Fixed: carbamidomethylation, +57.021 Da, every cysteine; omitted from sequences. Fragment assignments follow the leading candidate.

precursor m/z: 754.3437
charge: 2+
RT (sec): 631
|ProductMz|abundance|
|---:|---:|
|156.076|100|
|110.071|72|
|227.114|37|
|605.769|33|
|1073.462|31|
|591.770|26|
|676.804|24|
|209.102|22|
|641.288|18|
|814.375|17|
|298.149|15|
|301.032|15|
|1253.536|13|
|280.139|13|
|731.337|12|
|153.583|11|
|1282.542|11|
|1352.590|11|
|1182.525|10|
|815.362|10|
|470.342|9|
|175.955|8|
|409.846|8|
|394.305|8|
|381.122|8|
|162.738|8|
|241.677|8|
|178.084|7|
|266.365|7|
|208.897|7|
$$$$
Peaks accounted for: 156.076 y1, 227.114 y2, 298.149 y3, 814.375 b6, 1073.462 b8, 605.769 b9++, 641.288 b10++, 1352.590 b11, 676.804 b11++, 209.102 y2-H2O, 280.139 y3-H2O, 110.071 imm H
Interpretation: LYREHDMQHAAH, fairly confident, 90%
Modifications: none
Molecular formula: C64H94N22O19S
Theoretical neutral mass: 1506.6786 Da
Mass error: -3.8 ppm
Backbone bonds with an ion: 5 of 11
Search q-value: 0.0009
Source protein: DUF465 domain-containing protein (NITMOv2_1470, A0A0K2GBD3)
Neutral mass: 1506.673 Da

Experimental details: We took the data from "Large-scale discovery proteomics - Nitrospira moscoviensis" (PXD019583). Sample from Nitrospira moscoviensis. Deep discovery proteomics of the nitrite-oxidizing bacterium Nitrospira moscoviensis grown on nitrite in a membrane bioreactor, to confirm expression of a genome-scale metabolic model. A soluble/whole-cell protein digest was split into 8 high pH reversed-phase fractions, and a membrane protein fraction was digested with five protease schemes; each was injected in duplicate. Conditions of this sample: run type: fraction series; strain: M-1; genome: NZ_CP011801.1; material: cells; medium: NOB mineral salts medium with nitrite; setting: membrane bioreactor, steady state; extract: soluble protein fraction, high pH reversed-phase fractionated; fraction: high pH fraction 3. Proteolysis was carried out with trypsin. Instrument for these spectra: Q Exactive.